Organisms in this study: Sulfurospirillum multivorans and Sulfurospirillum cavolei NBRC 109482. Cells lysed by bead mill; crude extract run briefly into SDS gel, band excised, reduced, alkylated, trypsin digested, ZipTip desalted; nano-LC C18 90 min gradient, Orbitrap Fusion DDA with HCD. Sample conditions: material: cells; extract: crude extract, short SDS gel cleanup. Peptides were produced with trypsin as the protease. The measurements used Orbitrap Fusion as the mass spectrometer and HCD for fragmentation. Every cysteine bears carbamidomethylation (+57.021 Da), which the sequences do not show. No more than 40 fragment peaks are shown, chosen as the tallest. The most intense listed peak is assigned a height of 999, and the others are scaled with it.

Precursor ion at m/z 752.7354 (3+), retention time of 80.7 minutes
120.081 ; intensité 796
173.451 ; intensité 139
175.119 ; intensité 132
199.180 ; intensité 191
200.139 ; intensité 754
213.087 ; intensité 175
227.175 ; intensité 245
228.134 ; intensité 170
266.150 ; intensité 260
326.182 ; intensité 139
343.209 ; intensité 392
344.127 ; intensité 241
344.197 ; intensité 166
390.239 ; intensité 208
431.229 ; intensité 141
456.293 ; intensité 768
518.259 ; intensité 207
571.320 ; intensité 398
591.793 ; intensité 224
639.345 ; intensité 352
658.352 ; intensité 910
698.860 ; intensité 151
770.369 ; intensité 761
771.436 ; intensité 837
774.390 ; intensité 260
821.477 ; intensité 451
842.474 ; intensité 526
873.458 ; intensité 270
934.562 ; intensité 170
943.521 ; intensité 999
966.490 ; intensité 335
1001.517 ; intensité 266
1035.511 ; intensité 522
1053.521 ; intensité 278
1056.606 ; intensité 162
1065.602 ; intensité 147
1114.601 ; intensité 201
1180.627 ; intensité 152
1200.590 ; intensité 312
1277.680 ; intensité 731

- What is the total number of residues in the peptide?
  Number of residues: 22.

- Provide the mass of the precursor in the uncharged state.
  Multiplying (m/z − 1.00728) by 3 gives a neutral mass of 2255.184 Da.

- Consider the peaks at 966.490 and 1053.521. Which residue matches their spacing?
  The peaks are 87.031 apart, matching serine (S) with residue mass 87.032.

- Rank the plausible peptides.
  1. APTQGSVEPVSFITAISDLPAR - secure, 99%

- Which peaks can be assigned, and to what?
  {"175.12": "y1 +R", "343.21": "y3 +PA", "456.29": "y4 +L", "571.32": "y5 +D", "658.35": "y6 +S", "771.44": "y7 +I", "842.47": "y8 +A", "943.52": "y9 +T", "1056.61": "y10 +I", "770.37": "b8", "966.49": "b10 +PV", "1053.52": "b11 +S", "1200.59": "b12 +F", "326.18": "y3-NH3", "1035.51": "b11-H2O", "431.23": "int PVSF", "120.08": "imm(F)"}
Further peaks fit a co-eluting peptide: NLPDMIFVIDTVK (2+), giving b2 228.13, y7 821.48, y8 934.56, y9 1065.60, y10 1180.63, y11 1277.68